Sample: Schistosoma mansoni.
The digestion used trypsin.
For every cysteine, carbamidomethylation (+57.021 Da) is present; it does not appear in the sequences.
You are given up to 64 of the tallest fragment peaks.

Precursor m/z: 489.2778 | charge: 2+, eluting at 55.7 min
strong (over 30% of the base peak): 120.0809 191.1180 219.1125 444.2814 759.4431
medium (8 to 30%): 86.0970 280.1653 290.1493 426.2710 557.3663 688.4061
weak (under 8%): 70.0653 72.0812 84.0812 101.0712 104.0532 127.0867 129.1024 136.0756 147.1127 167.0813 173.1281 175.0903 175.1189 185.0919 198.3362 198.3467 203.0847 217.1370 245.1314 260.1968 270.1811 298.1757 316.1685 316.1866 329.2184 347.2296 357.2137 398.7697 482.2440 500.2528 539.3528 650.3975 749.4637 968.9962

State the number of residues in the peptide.
Residue count: 9.

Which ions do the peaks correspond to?
147.1127 → y1
260.1968 → y2
347.2296 → y3
444.2814 → y4
557.3663 → y5
688.4061 → y6
759.4431 → y7
219.1125 → b2
290.1493 → b3
129.1024 → y1-H2O
329.2184 → y3-H2O
426.2710 → y4-H2O
539.3528 → y5-H2O
270.1811 → y5-H2O²⁺
191.1180 → a2
167.0813 → int(PS-H2O)
175.0903 → int(AM-CO)
185.0919 → int(PS)
203.0847 → int(AM)
217.1370 → int(MI-CO)
245.1314 → int(MI)
280.1653 → int(IPS-H2O)
298.1757 → int(IPS)
316.1685 → int(AMI)
70.0653 → Imm-P
84.0812 → Imm-K-NH3
86.0970 → Imm-L/I
104.0532 → Imm-M
120.0809 → Imm-F

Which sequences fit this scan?
AFAMIPSLK
Assignment confidence: 99%

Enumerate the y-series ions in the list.
y1, y2, y3, y4, y5, y6 and y7.